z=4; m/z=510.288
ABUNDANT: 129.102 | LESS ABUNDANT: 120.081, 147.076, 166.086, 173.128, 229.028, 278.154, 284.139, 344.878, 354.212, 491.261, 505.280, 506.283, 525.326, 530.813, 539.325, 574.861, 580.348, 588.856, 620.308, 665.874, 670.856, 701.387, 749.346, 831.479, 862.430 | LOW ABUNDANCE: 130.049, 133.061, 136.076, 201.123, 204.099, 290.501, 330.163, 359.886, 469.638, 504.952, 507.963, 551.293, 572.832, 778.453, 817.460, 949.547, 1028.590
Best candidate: KTVEIKAIGHVIEEGGVKM 0.90
Molecular formula: C90H156N24O27S | Explained intensity: 24% | Bonds covered: 7 of 18 | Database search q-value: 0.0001 | Protein: Neuronal-specific septin-3 (SEPTIN3, Q9UH03) | Measured neutral mass: 2037.123 Da | Residues the ladder does not order: K1-H10, K18-M19
Identified fragments:
278.154  y2
330.163  TVE internal
359.886  b10^3
491.261  y5
530.813  b10-17^2
539.325  b10^2
580.348  b11-17^2
588.856  b11^2
620.308  y6
749.346  y7
831.479  b16^2
862.430  y8

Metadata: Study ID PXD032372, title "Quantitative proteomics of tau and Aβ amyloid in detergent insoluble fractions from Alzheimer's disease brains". Sample source (organism): Homo sapiens. Recorded for this sample: material: frontal cortex; clinical group: Alzheimer's disease. Digest: Lys-N. Which instrument and fragmentation? Orbitrap Eclipse and HCD.